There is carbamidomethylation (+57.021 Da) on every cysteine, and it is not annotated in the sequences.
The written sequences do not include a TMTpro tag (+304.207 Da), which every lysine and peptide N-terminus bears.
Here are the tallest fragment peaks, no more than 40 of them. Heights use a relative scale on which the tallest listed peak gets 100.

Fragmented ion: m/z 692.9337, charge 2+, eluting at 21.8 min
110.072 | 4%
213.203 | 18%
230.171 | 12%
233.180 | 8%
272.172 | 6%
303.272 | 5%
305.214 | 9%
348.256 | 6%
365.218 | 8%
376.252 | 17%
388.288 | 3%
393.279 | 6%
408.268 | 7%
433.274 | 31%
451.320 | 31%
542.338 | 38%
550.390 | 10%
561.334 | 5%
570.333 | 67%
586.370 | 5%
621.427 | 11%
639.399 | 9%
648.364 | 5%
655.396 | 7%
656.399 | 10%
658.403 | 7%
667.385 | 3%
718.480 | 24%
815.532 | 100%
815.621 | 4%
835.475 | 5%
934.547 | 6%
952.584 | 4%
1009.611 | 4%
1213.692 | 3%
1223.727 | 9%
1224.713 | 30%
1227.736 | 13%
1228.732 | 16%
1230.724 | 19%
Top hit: AGHPPAVK
Estimated confidence: secure
Calculated monoisotopic mass: 1383.8484 Da | Explained intensity: 66% | Bonds covered: 7 of 7 | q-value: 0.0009 | Protein: Death-associated protein 1 (DAP, P51397) | Neutral mass: 1383.853 Da
What each peak is: 110.072 -> imm H, 305.214 -> tag ion, 348.256 -> a1, 365.218 -> internal PPAV, 376.252 -> b1, 408.268 -> y5^2, 433.274 -> b2, 451.320 -> y1, 542.338 -> a3, 550.390 -> y2, 570.333 -> b3, 621.427 -> y3, 667.385 -> b4, 718.480 -> y4, 815.532 -> y5, 835.475 -> b6, 934.547 -> b7, 952.584 -> y6, 1009.611 -> y7

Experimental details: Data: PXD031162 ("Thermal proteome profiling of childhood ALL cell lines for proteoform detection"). Organism: Homo sapiens. The sample: material: cells; health: childhood B cell precursor acute lymphoblastic leukemia; extract: soluble protein after heat treatment; fraction: 57. Digest: trypsin. Tandem mass spectra were obtained on Q Exactive HF by means of HCD fragmentation.